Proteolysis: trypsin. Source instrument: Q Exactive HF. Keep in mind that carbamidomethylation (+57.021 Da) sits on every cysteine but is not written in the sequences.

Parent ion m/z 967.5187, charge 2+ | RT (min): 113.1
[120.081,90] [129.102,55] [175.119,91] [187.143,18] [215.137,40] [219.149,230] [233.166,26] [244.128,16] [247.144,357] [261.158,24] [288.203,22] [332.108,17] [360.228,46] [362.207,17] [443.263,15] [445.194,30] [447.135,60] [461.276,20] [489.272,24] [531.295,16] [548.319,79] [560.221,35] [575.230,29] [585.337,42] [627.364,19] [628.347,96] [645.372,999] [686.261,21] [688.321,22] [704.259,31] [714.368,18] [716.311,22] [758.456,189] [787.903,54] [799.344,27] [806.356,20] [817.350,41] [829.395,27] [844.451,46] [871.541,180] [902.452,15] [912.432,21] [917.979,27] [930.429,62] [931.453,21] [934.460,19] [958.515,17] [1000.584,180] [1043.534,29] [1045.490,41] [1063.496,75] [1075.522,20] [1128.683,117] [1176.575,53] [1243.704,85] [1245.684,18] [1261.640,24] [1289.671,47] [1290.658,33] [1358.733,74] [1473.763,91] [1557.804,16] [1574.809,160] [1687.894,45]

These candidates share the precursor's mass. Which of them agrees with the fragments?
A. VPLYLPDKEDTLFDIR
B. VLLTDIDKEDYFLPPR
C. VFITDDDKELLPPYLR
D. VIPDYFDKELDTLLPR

C, peptide VFITDDDKELLPPYLR.

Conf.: 0.99
Assigned peaks:
120.081  imm F
175.119  y1
187.143  internal-IT-28
215.137  internal-IT
219.149  a2
233.166  internal-FI-28
244.128  internal-DK
247.144  b2
261.158  internal-FI
288.203  y2
332.108  internal-TDD
360.228  b3
362.207  internal-FIT
443.263  b4-18
445.194  internal-ITDD
447.135  internal-TDDD
461.276  b4
531.295  y4-17
548.319  y4
628.347  y5-17
645.372  y5
758.456  y6
787.903  y13^2
806.356  b7
844.451  y14^2
871.541  y7
917.979  y15^2
934.460  b8
958.515  precursor-18^2
1000.584  y8
1045.490  b9-18
1063.496  b9
1128.683  y9
1176.575  b10
1243.704  y10
1289.671  b11
1358.733  y11
1473.763  y12
1574.809  y13
1687.894  y14